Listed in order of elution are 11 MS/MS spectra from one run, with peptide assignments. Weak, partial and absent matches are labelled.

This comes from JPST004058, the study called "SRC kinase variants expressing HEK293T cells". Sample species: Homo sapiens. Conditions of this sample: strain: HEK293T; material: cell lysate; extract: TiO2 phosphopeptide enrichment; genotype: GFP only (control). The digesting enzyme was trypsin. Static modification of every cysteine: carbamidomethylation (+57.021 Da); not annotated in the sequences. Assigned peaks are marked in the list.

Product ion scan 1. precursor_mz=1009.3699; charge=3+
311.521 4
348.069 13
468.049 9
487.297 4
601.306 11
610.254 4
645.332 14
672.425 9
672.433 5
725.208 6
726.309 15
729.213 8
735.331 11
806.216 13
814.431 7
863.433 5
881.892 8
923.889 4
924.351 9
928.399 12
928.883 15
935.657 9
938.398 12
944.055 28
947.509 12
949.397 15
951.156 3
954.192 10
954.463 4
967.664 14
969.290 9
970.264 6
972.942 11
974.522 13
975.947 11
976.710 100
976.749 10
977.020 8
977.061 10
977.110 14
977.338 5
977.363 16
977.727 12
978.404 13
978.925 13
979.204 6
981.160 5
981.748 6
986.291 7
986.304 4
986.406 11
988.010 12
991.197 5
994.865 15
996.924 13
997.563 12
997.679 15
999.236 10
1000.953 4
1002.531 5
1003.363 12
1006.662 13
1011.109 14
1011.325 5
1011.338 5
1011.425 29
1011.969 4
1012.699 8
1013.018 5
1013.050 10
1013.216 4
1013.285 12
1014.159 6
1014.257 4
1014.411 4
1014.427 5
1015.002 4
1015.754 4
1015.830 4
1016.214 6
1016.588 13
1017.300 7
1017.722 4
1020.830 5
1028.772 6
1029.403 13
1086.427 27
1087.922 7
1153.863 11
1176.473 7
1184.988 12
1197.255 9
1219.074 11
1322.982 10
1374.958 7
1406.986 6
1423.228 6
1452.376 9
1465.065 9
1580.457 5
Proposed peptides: no reliable match

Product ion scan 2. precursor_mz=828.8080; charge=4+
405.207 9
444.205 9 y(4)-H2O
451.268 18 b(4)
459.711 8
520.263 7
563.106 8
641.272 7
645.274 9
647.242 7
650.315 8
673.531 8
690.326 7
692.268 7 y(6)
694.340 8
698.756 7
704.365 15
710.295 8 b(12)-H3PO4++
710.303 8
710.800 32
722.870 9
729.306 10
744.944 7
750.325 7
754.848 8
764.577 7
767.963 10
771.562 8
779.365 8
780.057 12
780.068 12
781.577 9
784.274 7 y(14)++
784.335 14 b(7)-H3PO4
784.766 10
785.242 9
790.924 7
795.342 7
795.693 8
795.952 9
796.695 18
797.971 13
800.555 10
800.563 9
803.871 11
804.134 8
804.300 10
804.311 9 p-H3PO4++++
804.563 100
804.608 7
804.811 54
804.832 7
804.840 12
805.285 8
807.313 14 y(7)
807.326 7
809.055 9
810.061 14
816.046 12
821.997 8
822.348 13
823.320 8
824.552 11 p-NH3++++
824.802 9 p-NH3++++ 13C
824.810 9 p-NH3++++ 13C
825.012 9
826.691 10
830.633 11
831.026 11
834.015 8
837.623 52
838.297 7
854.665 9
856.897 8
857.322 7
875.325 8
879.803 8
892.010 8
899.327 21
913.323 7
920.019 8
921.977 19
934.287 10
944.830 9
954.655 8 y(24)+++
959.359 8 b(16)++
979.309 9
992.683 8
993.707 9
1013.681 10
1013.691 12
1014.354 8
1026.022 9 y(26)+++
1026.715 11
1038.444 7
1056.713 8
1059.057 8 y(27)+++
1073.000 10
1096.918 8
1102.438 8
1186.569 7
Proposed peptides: {"HVTLPS[Phospho]S[Phospho]PRSNT[Phospho]PMGDKDDDDDDDADEK": "very weak", "HVTLPSS[Phospho]PRS[Phospho]NT[Phospho]PMGDKDDDDDDDADEK": "very weak", "HVTLPS[Phospho]S[Phospho]PRS[Phospho]NTPMGDKDDDDDDDADEK": "very weak"}

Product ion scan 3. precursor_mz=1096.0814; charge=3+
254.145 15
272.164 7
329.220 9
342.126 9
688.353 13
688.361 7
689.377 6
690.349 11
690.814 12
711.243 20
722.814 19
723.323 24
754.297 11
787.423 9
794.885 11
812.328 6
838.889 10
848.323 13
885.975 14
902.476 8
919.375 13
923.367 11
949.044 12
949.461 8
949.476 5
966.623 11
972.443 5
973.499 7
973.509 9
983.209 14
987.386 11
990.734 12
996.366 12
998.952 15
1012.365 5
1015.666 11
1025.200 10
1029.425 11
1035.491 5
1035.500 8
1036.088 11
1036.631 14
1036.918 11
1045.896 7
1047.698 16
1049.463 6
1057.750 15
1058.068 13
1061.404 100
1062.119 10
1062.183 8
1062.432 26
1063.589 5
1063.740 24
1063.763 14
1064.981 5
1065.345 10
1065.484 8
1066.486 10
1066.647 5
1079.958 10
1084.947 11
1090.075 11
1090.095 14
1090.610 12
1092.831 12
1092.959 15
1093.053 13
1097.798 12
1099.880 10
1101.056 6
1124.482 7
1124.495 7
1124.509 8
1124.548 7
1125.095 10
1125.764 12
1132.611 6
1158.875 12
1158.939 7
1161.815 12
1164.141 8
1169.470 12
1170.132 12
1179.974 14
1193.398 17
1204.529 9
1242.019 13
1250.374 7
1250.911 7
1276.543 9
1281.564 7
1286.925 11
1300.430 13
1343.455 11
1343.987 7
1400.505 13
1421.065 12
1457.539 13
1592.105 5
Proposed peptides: unassigned

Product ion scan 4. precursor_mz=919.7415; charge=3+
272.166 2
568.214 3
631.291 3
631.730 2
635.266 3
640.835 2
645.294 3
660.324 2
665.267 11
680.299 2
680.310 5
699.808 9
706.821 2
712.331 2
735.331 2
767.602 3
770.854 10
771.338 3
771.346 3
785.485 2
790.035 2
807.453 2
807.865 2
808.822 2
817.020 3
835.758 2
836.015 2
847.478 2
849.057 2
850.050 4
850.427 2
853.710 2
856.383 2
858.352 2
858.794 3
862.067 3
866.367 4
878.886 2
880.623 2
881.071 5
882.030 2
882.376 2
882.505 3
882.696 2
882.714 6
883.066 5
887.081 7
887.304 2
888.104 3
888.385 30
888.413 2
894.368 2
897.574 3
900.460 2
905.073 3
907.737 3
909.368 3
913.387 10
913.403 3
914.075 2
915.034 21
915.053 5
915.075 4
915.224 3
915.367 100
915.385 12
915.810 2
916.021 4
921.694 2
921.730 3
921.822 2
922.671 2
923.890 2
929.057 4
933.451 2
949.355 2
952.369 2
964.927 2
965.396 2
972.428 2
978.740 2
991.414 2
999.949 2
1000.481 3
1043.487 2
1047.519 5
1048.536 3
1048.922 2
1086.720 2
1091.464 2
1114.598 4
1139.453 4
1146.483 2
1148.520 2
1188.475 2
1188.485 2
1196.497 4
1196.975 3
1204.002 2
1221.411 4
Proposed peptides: no reliable match

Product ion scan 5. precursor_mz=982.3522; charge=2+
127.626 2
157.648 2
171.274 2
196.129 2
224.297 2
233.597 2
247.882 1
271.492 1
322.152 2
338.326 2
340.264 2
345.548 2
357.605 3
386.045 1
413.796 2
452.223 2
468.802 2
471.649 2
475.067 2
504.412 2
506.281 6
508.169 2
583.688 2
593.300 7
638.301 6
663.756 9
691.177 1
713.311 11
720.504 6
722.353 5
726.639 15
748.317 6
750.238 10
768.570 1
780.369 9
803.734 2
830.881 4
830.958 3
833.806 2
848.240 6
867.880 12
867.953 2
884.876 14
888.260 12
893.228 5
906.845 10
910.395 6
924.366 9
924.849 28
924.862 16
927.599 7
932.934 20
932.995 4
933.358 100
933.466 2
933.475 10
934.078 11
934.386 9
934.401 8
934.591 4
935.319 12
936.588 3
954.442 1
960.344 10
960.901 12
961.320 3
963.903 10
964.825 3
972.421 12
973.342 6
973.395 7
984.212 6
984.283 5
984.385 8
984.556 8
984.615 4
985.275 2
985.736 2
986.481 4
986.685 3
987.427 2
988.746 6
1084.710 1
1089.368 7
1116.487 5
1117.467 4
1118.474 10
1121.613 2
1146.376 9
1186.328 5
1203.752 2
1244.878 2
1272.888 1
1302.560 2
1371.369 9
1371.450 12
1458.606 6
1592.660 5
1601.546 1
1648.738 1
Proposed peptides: no confident match

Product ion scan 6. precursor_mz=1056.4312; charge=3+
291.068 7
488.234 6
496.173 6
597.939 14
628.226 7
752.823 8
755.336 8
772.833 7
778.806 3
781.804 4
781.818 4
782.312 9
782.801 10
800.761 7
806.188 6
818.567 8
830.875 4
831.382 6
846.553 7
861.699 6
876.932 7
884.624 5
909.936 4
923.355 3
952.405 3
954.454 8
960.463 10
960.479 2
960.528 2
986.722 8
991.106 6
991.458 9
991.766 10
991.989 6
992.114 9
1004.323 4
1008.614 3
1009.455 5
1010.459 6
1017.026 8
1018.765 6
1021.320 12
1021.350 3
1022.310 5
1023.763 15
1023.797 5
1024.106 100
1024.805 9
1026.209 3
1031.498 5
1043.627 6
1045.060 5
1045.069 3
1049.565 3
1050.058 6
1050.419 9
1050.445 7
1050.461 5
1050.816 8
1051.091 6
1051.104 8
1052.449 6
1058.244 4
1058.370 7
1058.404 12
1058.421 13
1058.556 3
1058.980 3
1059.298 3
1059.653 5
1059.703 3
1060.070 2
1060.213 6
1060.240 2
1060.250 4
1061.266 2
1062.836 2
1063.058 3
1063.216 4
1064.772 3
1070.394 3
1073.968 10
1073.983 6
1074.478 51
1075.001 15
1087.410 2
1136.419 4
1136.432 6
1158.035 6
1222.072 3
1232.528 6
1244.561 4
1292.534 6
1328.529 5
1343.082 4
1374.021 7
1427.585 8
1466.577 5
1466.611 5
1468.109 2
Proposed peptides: no reliable match

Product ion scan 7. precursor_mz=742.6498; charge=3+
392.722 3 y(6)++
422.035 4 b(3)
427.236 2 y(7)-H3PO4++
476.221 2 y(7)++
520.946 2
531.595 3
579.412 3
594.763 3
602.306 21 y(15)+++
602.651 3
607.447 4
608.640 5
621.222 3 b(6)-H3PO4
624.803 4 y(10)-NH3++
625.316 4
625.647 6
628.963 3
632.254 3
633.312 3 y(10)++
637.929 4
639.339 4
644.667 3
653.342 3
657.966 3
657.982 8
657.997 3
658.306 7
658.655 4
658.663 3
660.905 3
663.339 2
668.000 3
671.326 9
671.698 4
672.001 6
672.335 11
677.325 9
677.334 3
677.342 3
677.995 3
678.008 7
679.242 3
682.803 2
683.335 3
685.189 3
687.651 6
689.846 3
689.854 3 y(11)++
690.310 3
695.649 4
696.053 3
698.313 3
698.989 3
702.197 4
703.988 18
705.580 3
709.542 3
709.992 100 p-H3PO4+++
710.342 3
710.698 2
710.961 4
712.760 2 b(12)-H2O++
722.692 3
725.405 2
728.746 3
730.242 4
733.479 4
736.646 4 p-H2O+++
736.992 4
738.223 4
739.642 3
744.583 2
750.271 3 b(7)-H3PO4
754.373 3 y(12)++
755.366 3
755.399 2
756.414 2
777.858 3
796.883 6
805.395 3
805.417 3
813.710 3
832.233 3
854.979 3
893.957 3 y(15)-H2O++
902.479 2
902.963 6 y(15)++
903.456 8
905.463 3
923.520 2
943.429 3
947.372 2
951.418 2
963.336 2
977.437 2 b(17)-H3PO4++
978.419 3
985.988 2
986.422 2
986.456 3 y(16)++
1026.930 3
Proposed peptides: {"S[Phospho]SS[Phospho]PVTELASRS[Phospho]PIRQDR": "weak", "SS[Phospho]S[Phospho]PVTELASRS[Phospho]PIRQDR": "very weak"}

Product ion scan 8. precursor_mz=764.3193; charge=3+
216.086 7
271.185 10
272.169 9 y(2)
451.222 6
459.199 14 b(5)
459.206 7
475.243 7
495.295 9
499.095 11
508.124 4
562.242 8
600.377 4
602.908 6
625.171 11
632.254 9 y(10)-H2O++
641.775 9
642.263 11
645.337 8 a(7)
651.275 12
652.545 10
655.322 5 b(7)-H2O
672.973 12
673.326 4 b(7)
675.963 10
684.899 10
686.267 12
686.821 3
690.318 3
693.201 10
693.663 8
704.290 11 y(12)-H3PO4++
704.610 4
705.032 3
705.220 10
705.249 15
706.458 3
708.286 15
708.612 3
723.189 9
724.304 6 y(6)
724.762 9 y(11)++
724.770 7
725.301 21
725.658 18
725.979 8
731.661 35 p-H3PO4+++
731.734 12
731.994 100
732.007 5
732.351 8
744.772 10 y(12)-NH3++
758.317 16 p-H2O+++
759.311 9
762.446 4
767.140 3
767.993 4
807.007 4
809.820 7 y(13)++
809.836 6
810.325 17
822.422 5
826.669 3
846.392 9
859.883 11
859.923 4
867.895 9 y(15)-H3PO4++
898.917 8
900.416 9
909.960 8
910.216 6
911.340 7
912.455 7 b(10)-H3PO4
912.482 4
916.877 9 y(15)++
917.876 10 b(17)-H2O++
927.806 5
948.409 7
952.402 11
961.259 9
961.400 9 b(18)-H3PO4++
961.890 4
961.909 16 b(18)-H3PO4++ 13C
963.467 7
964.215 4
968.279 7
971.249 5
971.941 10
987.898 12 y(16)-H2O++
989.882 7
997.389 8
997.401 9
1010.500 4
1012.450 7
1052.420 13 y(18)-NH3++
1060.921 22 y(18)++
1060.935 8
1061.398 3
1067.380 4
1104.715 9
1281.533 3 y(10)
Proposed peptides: {"GLGACTLLGS[Phospho]PRHS[Phospho]PSTS[Phospho]PR": "weak", "GLGACTLLGSPRHS[Phospho]PS[Phospho]TS[Phospho]PR": "very weak", "GLGACTLLGS[Phospho]PRHS[Phospho]PS[Phospho]TSPR": "very weak"}

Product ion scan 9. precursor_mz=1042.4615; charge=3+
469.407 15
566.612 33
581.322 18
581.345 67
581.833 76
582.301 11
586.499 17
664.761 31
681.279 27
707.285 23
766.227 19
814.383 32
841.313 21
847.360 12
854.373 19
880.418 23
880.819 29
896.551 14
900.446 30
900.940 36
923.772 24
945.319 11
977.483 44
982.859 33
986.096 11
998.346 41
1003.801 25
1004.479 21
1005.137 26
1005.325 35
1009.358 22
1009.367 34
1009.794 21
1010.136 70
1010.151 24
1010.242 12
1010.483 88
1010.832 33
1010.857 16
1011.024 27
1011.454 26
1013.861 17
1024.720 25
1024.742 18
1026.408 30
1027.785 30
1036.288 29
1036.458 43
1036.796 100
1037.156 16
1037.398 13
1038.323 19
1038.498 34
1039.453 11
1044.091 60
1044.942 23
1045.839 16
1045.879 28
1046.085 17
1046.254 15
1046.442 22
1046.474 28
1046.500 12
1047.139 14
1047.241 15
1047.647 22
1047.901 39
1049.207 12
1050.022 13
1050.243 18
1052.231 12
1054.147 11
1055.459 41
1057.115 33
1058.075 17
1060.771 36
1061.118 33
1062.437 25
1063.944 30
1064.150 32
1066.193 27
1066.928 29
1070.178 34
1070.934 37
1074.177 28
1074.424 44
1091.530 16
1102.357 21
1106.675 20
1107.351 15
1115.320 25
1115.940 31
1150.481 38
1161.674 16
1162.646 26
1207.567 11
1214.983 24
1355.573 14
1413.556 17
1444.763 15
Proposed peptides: not identified

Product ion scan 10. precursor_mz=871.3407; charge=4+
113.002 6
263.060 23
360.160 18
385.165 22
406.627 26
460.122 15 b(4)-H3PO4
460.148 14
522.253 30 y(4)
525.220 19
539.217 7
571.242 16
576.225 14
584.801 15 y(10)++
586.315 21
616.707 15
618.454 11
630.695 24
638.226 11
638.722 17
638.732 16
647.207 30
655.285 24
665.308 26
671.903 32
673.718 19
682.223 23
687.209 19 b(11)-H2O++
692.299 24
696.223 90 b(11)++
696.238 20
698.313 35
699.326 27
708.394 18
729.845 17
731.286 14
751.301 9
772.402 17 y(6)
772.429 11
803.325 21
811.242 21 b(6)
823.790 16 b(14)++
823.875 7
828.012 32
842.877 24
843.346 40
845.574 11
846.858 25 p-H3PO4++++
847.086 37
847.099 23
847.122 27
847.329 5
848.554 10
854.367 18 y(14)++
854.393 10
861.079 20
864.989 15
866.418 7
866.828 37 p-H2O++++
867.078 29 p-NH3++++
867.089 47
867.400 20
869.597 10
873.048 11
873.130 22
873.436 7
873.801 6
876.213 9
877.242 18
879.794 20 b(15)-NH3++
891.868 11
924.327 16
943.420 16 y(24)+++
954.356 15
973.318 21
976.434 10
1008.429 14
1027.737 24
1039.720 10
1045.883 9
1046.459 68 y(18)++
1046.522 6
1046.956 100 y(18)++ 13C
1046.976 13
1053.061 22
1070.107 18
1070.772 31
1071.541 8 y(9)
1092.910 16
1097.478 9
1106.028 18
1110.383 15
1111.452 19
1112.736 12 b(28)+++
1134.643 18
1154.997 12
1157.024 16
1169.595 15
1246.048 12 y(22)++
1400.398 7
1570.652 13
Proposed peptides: {"CDDS[Phospho]PRT[Phospho]PSNTPSAEADWS[Phospho]PGLELHPDYK": "very weak", "CDDS[Phospho]PRTPS[Phospho]NTPSAEADWS[Phospho]PGLELHPDYK": "very weak"}

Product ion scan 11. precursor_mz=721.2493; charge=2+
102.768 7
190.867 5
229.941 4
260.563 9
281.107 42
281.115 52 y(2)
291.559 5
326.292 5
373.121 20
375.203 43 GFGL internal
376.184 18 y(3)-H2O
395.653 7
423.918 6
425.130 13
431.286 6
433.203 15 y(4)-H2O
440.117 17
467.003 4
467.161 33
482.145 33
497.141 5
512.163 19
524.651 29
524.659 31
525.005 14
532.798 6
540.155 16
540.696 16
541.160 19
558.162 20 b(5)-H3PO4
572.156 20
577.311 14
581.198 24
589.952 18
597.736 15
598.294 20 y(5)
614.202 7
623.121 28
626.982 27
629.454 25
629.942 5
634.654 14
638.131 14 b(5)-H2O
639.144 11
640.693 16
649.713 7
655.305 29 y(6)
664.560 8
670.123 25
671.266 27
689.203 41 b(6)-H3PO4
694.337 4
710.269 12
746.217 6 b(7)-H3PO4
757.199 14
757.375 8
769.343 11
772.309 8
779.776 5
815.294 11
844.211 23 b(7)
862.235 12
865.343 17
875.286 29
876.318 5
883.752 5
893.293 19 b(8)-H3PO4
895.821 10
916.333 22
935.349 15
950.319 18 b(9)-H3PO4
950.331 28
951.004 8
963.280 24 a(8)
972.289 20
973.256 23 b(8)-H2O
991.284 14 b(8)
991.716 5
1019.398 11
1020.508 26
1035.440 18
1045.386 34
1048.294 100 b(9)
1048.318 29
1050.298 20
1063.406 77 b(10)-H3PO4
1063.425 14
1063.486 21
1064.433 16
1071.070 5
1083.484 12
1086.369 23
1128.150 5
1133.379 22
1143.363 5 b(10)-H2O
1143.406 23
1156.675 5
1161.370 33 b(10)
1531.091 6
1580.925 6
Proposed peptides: {"ES[Phospho]DEDMGFGLFD": "very strong"}
Intensity explained: 33%